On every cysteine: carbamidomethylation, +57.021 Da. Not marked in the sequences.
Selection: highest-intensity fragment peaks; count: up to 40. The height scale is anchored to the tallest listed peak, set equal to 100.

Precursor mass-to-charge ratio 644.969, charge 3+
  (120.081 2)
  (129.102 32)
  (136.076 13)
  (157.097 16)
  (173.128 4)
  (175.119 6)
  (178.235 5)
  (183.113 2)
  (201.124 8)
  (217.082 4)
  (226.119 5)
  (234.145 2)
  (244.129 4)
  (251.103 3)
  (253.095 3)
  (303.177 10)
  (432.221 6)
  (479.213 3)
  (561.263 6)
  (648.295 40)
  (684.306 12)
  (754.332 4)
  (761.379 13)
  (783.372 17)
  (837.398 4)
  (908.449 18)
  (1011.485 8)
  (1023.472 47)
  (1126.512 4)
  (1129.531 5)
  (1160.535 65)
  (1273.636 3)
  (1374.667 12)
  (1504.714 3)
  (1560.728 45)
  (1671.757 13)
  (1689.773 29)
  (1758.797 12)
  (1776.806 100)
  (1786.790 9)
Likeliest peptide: (carb)-LSEGETLHDFISEEQR [high]
Modifications: carbamylation on the N-terminus; Molecular formula: C81H125N23O32; Calculated monoisotopic mass: 1931.8861 Da; Intensity explained: 84%; Protein: 97 kDa heat shock protein isoform X1 (LOC113508321, A0A7E5X348); Residues: 644-659; Species: Trichoplusia ni; Observed mass: 1931.885 Da; Residues whose order the peaks leave open: G4-E5, T6-L7
Peak annotations: 175.119 (y1), 303.177 (y2), 432.221 (y3), 561.263 (y4), 648.295 (y5), 761.379 (y6), 908.449 (y7), 1023.472 (y8), 1160.535 (y9), 1374.667 (y11), 1560.728 (y13), 1689.773 (y14), 1776.806 (y15), 157.097 (b1), 244.129 (b2), 1758.797 (b15), 1671.757 (y14-18), 226.119 (b2-18), 129.102 (a1), 173.128 (internal IS-28), 183.113 (internal IS-18), 201.124 (internal IS), 217.082 (internal SE), 253.095 (internal HD), 120.081 (immonium F)

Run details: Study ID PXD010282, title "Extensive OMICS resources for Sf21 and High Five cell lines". The study covers Spodoptera frugiperda and Trichoplusia ni. The sample: strain: High Five; material: cells; extract: tryptic peptides, high pH reversed-phase prefractionated; method: MaxQuant Andromeda peak list, HCD FTMS. Proteins were cut into peptides with trypsin. Charge deconvolution was applied to those fragments whose charge was readable.